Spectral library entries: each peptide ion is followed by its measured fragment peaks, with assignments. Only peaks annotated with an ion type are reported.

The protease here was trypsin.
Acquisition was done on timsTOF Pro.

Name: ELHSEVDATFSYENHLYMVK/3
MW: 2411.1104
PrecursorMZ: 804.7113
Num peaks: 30
377.222 9 y3
380.191 40 b3
449.211 17 b4-H2O
467.227 13 b4
482.723 11 b9-H2O++
491.724 10 b9++
528.260 9 NHLY internal
540.284 17 y4
578.253 38 b5-H2O
653.371 25 y5
677.316 13 b6-H2O
695.339 18 b6
790.426 9 y6
793.370 19 y13-NH3++
810.361 50 b7
871.870 13 b15-NH3++
880.387 39 b15++
904.469 15 y7
982.441 26 b9
1033.510 37 y8
1129.517 13 b10
1196.579 24 y9
1283.598 42 y10
1531.721 38 y12
1602.772 15 y13
1717.793 27 y14
2148.958 26 b18-H2O
2151.979 35 y18-H2O
2166.918 20 b18
2169.983 100 y18
Match probability: 99%

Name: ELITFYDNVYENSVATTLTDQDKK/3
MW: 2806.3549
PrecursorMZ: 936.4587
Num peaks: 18
243.132 6 b2
439.253 14 b4-H2O
457.264 5 b4
518.290 12 y4
586.323 5 b5-H2O
847.448 6 y7
948.504 7 y8
1049.554 7 y9
1094.004 6 y19-NH3++
1120.591 22 y10
1811.889 9 y16
1925.937 18 y17
2040.961 34 y18
2204.031 83 y19
2351.095 82 y20
2435.110 8 y21-NH3
2452.148 100 y21
2565.243 33 y22
Match probability: 99%

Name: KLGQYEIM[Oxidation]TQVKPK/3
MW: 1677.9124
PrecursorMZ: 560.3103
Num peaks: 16
244.161 16 y2
291.688 16 y5-NH3++
295.663 12 b5++
372.261 36 y3
427.263 43 b4
471.323 12 y4
476.216 19 M[Oxidation]TQV internal
478.193 20 GQYE internal
573.305 16 b5-NH3
590.334 13 b5
700.430 18 y6
702.349 22 b6-NH3
719.370 100 b6
804.455 17 a7
832.457 34 b7
847.476 12 y7
Match probability: 99%

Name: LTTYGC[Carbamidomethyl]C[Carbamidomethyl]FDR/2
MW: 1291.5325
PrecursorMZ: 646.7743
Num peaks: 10
290.145 6 y2
580.219 6 y4-NH3
597.243 14 y4
797.281 6 y6-NH3
814.298 100 y6
977.363 49 y7
1060.402 7 y8-H2O
1078.401 43 y8
1179.458 8 y9
1180.455 9 y9 M+1
Match probability: 99%

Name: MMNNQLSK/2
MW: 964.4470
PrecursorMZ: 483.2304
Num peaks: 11
357.149 81 NNQ internal
457.275 15 y4-H2O
470.236 10 NNQL internal
488.190 26 MNNQ internal
572.297 11 y5-NH3
589.323 11 y5
619.223 9 b5
686.348 21 y6-NH3
703.373 87 y6
817.395 29 y7-NH3
834.411 100 y7
Match probability: 95%

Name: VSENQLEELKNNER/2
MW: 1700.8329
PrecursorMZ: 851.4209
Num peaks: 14
430.189 1 b4
532.244 2 y4
558.251 3 b5
660.341 4 y5
693.850 3 y11++
773.423 3 y6
842.409 6 p-H2O++
902.469 4 y7
929.418 1 b8
1031.513 5 y8
1144.592 3 y9
1386.692 5 y11
1602.772 10 y13
1701.838 100 p
Match probability: 99%